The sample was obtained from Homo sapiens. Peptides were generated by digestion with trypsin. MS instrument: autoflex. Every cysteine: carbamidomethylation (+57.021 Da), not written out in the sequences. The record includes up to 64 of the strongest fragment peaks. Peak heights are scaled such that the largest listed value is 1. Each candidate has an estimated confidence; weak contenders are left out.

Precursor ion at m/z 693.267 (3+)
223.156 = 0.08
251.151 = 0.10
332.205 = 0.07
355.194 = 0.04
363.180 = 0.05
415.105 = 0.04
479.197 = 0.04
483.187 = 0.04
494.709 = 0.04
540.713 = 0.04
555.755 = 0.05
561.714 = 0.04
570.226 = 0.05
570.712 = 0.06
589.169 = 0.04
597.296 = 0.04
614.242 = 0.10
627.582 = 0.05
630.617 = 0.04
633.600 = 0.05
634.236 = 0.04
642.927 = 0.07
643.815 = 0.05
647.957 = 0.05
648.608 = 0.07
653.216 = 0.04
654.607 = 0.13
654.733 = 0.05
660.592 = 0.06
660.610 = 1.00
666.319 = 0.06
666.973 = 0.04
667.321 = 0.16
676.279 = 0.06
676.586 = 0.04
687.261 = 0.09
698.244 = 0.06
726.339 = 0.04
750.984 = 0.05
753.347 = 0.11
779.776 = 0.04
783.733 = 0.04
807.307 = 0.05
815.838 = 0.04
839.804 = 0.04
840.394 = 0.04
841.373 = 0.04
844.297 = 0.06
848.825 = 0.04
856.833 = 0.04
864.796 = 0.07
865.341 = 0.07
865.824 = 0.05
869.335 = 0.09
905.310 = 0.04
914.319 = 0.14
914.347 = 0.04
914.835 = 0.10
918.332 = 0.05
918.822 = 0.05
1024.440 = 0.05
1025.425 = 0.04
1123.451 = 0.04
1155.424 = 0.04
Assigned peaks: 660.610 p-H3PO4³⁺ | 914.319 y16²⁺ | 753.347 b7 | 614.242 y11-H3PO4²⁺ | 251.151 b2 | 687.261 p-H2O³⁺ | 223.156 a2 | 865.341 y16-H3PO4²⁺ | 332.205 b3-H2O | 864.796 y15²⁺ | 698.244 y12-NH3²⁺ | 844.297 b15-H2O²⁺ | 666.319 b6 | 570.226 b11-H3PO4²⁺ | 1024.440 b10-H3PO4 | 561.714 b10²⁺ | 840.394 b8 | 1025.425 y9-H3PO4 | 355.194 y3-H2O | 597.296 y5 | 726.339 y6 | 841.373 y7 | 905.310 y16-H2O²⁺
Top hit: HIVSNDSSDS[Phospho]DDESHEPK
How sure: 0.75
Not ruled out: HIVSNDSS[Phospho]DSDDESHEPK (prob. 0.20)
Protein: Cytosolic phospholipase A2 (PLA2G4A, P47712)
Neutral mass: 2076.779 Da